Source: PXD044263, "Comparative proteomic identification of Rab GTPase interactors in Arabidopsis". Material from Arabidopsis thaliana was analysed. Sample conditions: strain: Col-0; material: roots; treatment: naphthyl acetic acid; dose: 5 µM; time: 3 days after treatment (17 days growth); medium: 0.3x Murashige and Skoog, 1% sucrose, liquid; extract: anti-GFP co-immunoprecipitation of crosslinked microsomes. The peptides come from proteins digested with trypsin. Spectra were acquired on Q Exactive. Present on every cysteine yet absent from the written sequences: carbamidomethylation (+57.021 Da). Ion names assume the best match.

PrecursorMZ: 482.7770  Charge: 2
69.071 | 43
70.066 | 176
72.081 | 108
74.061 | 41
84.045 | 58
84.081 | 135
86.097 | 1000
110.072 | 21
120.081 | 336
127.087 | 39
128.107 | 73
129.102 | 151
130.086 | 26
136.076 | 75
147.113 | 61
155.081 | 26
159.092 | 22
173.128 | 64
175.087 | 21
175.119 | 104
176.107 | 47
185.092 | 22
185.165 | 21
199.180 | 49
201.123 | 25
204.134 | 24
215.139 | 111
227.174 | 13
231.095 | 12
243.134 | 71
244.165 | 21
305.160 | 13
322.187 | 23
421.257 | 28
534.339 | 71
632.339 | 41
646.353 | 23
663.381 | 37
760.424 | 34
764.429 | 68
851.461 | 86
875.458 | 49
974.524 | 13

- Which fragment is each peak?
  175.119 y1, 322.187 y2, 421.257 y3, 534.339 y4, 663.381 y5, 764.429 y6, 851.461 y7, 201.123 b2, 305.160 y2-NH3, 646.353 y5-NH3, 173.128 a2, 215.139 internal EI-CO, 243.134 internal EI, 72.081 imm. V, 74.061 imm. T, 84.045 imm. E-H2O, 86.097 imm. L/I, 120.081 imm. F

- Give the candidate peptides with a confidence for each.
  1. ISTEIVFR, almost certain, 99%